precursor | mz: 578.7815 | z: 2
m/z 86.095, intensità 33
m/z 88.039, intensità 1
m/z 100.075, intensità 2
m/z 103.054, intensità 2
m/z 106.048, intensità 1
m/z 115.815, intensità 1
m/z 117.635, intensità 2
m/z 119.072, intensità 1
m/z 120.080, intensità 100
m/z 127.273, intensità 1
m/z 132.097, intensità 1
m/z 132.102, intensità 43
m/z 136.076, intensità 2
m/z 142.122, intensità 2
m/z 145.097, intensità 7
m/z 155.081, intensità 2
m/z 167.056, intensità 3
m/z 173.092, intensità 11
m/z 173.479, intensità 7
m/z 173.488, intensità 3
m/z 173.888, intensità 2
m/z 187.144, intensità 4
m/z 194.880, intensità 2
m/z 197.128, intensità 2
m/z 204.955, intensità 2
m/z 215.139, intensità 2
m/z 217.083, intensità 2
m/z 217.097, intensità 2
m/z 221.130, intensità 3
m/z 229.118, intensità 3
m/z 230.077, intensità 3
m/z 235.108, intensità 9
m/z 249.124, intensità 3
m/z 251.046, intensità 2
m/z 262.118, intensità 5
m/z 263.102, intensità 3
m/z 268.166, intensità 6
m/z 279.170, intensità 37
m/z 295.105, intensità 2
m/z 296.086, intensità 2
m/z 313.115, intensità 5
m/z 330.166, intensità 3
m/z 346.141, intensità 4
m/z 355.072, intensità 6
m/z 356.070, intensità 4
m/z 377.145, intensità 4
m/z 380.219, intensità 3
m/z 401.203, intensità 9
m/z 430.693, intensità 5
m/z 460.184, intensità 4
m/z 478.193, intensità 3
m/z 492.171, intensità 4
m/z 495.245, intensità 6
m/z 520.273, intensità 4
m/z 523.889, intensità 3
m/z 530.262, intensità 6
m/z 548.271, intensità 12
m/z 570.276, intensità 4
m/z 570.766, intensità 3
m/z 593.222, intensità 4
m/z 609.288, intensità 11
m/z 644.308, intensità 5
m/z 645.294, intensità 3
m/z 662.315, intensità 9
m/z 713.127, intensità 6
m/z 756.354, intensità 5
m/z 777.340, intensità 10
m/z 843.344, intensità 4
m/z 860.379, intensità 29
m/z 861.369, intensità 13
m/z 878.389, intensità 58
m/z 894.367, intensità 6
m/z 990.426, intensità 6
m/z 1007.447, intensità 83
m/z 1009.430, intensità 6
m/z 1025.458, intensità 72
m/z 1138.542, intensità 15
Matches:
1. ATLDFNDTFL, very strong
Mods: none
Elemental formula: C53H77N11O18
Theoretical neutral mass: 1155.5448 Da
Error: +3.1 ppm
Explained intensity: 83%
Cleavages seen: 7 of 9
Source protein: RNA helicase aquarius (AQR, O60306)
Protein positions: 710-719
Organism: Homo sapiens
Neutral mass: 1155.548 Da
What each peak is: 86.10 [Imm-L/I], 88.04 [Imm-D], 120.08 [Imm-F], 132.10 [y1+], 145.10 [a2+], 155.08 [b2-H2O+], 173.09 [b2+], 187.14 [internal-TL-CO], 197.13 [internal-TL-H2O], 215.14 [internal-TL], 217.08 [internal-DT], 221.13 [internal-TF-CO], 229.12 [internal-LD], 230.08 [internal-ND], 235.11 [internal-DF-CO], 249.12 [internal-TF], 262.12 [internal-FN], 263.10 [internal-DF], 268.17 [b3-H2O+], 279.17 [y2+], 330.17 [internal-TLD], 377.15 [internal-DFN], 380.22 [y3+], 401.20 [b4+], 478.19 [internal-FNDT], 492.17 [internal-DFND], 495.25 [y4+], 520.27 [a5+], 530.26 [b5-H2O+], 548.27 [b5+], 609.29 [y5+], 644.31 [b6-H2O+], 645.29 [b6-NH3+], 662.32 [b6+], 756.35 [y6+], 777.34 [b7+], 860.38 [b8-H2O+], 861.37 [b8-NH3+], 878.39 [b8+], 1007.45 [b9-H2O+], 1025.46 [b9+]

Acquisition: The sample was obtained from Homo sapiens. Conditions of this sample: run type: fraction series; strain: SK-N-MC expressing HLA-A*02:01; material: cells; health: Ewing sarcoma; treatment: untreated; extract: HLA class I peptides (bb7.2 immunoprecipitation); fraction: 3. These are peptides measured without any protease digest. What were the spectra measured on? Orbitrap Fusion.